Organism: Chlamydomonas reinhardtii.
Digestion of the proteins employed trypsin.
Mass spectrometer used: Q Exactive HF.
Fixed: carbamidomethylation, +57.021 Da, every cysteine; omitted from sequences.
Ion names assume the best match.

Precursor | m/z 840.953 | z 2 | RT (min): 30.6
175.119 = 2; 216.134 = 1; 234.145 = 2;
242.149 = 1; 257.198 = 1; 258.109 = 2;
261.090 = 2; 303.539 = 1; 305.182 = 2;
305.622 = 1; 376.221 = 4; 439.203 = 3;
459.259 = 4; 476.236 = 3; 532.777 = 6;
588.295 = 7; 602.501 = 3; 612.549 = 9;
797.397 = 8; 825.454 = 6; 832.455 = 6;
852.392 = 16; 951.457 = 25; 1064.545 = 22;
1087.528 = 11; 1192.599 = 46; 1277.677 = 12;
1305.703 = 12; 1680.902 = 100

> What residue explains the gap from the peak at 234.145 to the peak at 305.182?
The spacing comes out at 71.037. That corresponds to alanine (A), residue mass 71.037.

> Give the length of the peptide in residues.
A total of 17 residues.

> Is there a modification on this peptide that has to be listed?
Yes, this peptide has cyclisation to pyroglutamate on the N-terminus.

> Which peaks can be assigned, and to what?
y(2)-18 at 216.134; y(2) at 234.145; internal LQ at 242.149; y(3) at 305.182; y(4) at 376.221; b(4) at 439.203; b(10)^2 at 476.236; b(11)^2 at 532.777; b(12)-17^2 at 588.295; precursor-17^2 at 832.455; b(9) at 852.392; b(10) at 951.457; b(11) at 1064.545; b(12) at 1192.599; b(13) at 1305.703; precursor at 1680.902

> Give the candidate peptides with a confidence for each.
1. [Gln->pyro-Glu]-QGRNPSTGAVLQIAASK [very high, 99%]

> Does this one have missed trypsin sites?
1 left uncut: after R3.